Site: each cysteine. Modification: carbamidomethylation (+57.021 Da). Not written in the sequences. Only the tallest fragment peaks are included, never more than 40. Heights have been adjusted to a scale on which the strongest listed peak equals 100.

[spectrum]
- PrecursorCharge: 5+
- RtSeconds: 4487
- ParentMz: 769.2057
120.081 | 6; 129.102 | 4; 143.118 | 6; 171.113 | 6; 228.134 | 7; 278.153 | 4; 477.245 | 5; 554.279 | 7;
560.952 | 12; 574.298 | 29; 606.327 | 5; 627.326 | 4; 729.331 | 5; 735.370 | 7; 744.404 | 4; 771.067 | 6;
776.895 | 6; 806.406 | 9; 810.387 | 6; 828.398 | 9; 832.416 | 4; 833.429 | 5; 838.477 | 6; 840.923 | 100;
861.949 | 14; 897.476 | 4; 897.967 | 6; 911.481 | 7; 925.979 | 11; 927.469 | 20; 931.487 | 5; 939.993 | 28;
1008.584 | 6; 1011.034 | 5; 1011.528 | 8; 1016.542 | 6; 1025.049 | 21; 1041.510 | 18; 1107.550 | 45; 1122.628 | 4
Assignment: NIHYNSVVNPNKATIGVGLGLPSFKPGFAEQSLMKN
Estimated probability: 90%
Alternatives: none
PTMs: none | Elemental formula: C173H273N47O50S | Calculated mass: 3840.9985 Da | Protein's organism: Homo sapiens
What each peak is: 120.08 [imm(F)]; 143.12 [internal-IG-28]; 171.11 [internal-IG]; 228.13 [b_2]; 560.95 [y_15(3+)]; 574.30 [y_5-18]; 729.33 [b_6]; 776.90 [b_14(2+)]; 810.39 [b_7-18]; 828.40 [b_7]; 832.42 [y_15-17(2+)]; 840.92 [y_15(2+)]; 861.95 [b_16(2+)]; 911.48 [b_17(2+)]; 925.98 [y_17(2+)]; 927.47 [b_8]; 931.49 [b_18-17(2+)]; 939.99 [b_18(2+)]; 1011.03 [y_19(2+)]; 1011.53 [y_19(2+) iso1]; 1016.54 [b_20-17(2+)]; 1025.05 [b_20(2+)]; 1041.51 [b_9]

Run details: The sample is from Homo sapiens. The sample: extract: K-GG peptide immunoprecipitation; dose: 10 mg protein input. Fragmented using HCD.